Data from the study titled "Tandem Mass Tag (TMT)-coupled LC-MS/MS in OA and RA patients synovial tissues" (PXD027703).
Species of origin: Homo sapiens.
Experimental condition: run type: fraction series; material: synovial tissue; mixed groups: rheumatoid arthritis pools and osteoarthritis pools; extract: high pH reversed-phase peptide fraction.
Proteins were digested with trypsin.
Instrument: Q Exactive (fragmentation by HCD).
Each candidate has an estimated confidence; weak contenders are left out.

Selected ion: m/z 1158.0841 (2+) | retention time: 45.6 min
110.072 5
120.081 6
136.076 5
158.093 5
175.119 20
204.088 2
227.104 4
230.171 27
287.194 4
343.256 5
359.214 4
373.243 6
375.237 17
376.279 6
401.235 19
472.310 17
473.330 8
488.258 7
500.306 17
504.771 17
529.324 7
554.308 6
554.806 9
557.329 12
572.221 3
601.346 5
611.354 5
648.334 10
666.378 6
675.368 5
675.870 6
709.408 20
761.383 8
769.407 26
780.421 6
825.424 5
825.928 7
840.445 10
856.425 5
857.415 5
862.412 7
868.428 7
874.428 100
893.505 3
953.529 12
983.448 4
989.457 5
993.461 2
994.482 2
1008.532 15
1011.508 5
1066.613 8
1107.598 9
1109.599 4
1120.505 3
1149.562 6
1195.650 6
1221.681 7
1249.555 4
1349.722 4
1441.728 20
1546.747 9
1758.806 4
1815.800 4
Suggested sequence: [+229.1629]-GNVGPDALIEMDPEASDLSR (confidence 0.90)
Mods: a TMT 6/10/11-plex tag on the N-terminus; Molecular formula: C94[13C]4H160N25[15N]O36S; Mass error: +9.6 ppm; Explained intensity: 60%; Backbone bonds with an ion: 14 of 19; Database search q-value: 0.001; Protein match: Cartilage acidic protein 1 (CRTAC1, Q9NQ79); Residues: 201-220; Protein's organism: Homo sapiens; Observed mass: 2314.154 Da
Annotated peaks: y1-NH3 158.093; y1 175.119; int PE 227.104; tag ion 230.171; b1 287.194; a2 373.243; y3 375.237; b2 401.235; a3 472.310; b3 500.306; b4 557.329; y6 648.334; b6 769.407; b7 840.445; y8-H2O 856.425; y8 874.428; b8 953.529; y9 989.457; b9 1066.613; y10 1120.505; p-NH3++ 1149.562; b10 1195.650; y11 1249.555; b12 1441.728; y14 1546.747